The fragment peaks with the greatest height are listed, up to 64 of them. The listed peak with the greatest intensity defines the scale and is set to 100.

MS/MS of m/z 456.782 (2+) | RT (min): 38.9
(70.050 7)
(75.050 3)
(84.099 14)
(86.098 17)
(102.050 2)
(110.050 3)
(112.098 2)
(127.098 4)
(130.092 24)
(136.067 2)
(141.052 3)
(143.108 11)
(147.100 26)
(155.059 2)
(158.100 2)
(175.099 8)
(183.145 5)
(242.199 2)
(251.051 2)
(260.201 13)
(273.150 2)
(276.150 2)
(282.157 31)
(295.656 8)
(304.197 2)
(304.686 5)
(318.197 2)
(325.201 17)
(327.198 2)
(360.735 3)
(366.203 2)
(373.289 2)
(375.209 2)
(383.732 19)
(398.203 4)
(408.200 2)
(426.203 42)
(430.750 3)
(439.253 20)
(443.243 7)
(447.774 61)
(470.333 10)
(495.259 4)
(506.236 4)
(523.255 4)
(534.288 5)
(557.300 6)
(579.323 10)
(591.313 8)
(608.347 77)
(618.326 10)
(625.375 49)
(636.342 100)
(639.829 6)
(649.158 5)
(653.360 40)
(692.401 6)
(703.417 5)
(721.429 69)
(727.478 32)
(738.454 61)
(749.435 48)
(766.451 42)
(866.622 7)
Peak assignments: y2 +LK (260.201), y3 +I (373.289), y4 +P (470.333), y6 +TR (727.478), b3 +(+57.02)-QTR (443.243), b5 +PI (653.360), b5++ (327.198), b6 +L (766.451), b6++ (383.732), b3-NH3 (426.203), b4-NH3 (523.255), b5-NH3 (636.342), b5-H2O++ (318.197), b6-NH3 (749.435), b6-NH3++ (375.209), a5 (625.375), a6 (738.454), parent-H2O++ (447.774), Imm-L/I (86.098)
Top hit: (+57.02)-QTRPILK
Reliability: 0.75
Measured neutral mass: 911.549 Da

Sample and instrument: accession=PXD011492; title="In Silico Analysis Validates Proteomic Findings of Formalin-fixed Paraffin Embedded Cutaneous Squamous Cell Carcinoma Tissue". Sample: Homo sapiens. The peptides come from proteins digested with trypsin. The mass spectrometer used for acquisition was LTQ Orbitrap.